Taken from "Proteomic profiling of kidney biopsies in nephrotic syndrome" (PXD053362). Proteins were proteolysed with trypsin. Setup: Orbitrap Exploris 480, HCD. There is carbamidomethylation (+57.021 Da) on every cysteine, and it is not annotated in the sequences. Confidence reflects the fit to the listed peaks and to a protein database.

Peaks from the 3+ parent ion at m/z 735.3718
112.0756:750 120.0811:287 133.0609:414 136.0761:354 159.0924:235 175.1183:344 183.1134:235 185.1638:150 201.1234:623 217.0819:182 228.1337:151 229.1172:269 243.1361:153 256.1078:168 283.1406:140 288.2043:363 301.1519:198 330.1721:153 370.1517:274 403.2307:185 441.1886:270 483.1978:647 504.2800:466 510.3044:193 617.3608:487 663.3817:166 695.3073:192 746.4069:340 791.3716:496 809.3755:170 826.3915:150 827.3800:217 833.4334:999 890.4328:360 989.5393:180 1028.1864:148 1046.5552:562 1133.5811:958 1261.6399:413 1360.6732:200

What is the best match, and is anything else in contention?
1. EVATNSELVQSGK[Formyl]SEISELR	90%

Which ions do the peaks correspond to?
175.1183 is y1 | 201.1234 is a2 | 217.0819 is int. SE | 228.1337 is int. VQ | 229.1172 is b2 | 243.1361 is int. EL | 283.1406 is int. SGK[Formyl]-H2O | 288.2043 is y2 | 301.1519 is int. SGK[Formyl] | 504.2800 is y4 | 617.3608 is y5 | 746.4069 is y6 | 826.3915 is b8-H2O | 827.3800 is b8-NH3 | 833.4334 is y7 | 989.5393 is y8 | 1046.5552 is y9 | 1133.5811 is y10 | 1261.6399 is y11

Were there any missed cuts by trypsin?
The peptide contains none.

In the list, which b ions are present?
b2.

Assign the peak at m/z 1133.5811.
Peak at m/z 1133.5811, assigned y10: the last 10 residues (SGKSEISELR), charge 1+.